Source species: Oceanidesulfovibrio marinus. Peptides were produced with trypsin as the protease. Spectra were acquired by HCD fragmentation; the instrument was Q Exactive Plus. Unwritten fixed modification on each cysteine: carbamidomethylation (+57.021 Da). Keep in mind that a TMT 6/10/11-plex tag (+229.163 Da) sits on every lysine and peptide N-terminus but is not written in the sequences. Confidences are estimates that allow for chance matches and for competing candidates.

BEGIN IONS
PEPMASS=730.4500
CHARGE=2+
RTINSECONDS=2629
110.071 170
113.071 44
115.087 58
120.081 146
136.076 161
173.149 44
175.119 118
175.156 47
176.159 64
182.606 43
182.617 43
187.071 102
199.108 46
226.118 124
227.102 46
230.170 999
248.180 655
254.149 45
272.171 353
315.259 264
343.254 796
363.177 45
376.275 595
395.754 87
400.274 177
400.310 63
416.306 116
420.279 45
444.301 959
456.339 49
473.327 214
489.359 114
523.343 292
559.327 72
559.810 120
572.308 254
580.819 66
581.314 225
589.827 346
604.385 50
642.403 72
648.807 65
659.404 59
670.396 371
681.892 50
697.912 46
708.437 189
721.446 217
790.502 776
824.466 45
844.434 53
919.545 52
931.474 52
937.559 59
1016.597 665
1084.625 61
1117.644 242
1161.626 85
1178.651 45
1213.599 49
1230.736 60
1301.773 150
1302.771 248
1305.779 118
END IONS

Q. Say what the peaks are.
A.
376.28: y_1 +K
523.34: y_2 +F
790.50: y_5 +PGI
395.75: y_5^2
919.55: y_6 +E
1016.60: y_7 +P
1117.64: y_8 +T
559.33: y_8^2
343.25: b_1 +L
444.30: b_2 +T
670.40: b_4 +PE
824.47: b_6 +PG
937.56: b_7 +I
1084.63: b_8 +F
315.26: a_1
416.31: a_2
642.40: a_4
721.45: p-H2O^2
199.11: int TP
227.10: int PE
120.08: immonium F
230.17: whole tag

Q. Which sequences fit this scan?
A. LTPEPGIFK
Estimated confidence: 0.99

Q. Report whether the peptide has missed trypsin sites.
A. None were missed.

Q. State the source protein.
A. Alpha-2-macroglobulin family protein (E8L03_03960, A0ABX6NE97), residues 102 to 110 (other genes whose proteins hold it: 1).

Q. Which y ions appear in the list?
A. y1, y2, y5, y6, y7 and y8.

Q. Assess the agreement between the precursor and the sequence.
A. Computed m/z 730.4499, giving +0.2 ppm error.